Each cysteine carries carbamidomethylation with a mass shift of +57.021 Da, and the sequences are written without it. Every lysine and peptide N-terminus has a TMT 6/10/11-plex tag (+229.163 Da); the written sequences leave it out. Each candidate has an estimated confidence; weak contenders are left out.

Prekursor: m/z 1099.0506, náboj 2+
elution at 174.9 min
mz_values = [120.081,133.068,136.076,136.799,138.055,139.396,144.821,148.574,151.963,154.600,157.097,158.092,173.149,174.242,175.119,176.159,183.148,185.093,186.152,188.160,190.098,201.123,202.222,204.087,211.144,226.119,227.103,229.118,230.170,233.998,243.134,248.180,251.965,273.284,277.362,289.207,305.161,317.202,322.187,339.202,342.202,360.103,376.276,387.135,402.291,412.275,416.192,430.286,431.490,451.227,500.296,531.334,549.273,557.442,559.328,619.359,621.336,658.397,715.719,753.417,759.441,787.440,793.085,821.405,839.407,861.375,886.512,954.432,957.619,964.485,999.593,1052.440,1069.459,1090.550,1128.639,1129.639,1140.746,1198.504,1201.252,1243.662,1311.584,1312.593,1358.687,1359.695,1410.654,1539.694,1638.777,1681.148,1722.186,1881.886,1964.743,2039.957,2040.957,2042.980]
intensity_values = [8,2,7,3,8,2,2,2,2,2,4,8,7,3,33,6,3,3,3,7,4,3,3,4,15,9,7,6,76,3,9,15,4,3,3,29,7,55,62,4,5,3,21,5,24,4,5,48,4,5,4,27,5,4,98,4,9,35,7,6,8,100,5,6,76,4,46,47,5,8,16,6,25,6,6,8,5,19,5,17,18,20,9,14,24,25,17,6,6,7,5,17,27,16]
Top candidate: SLEVEVLEDDMSAVEFR (almost certain)
Chemical formula: C92[13C]4H154N21[15N]O34S | Monoisotopic mass: 2196.0823 Da | Precursor mass error: +2.0 ppm | Bonds covered: 14 of 16 | Order not fixed by the main ion series: M11-S12, A13-V14
Peak assignments: imm. F (120.081); y(1)-NH3 (158.092); y(1) (175.119); internal-EV-CO (201.123); internal-EV (229.118); whole tag (230.170); internal-LE (243.134); a(1) (289.207); y(2)-NH3 (305.161); b(1) (317.202); y(2) (322.187); internal-LEV (342.202); internal-EDD (360.103); a(2) (402.291); b(2)-H2O (412.275); b(2) (430.286); y(3) (451.227); a(3) (531.334); b(3) (559.328); y(5) (621.336); b(4) (658.397); a(5) (759.441); b(5) (787.440); y(7) (839.407); b(6) (886.512); y(8) (954.432); b(7) (999.593); y(9)-NH3 (1052.440); y(9) (1069.459); b(8) (1128.639); b(8) 13C (1129.639); y(10) (1198.504); b(9) (1243.662); y(11) (1311.584); y(11) 13C (1312.593); b(10) (1358.687); b(10) 13C (1359.695); y(12) (1410.654); y(13) (1539.694); y(14) (1638.777)

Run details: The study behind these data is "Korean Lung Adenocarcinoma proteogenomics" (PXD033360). The sample was prepared from Homo sapiens. Recorded for this sample: material: lung tissue; clinical group: never-smoker lung adenocarcinoma without EGFR or ALK alteration; extract: tryptic peptides, high-pH reversed-phase fraction, global proteome; fraction: 11. Digestion enzyme: trypsin. Mass spectrometer Q Exactive, fragmentation HCD.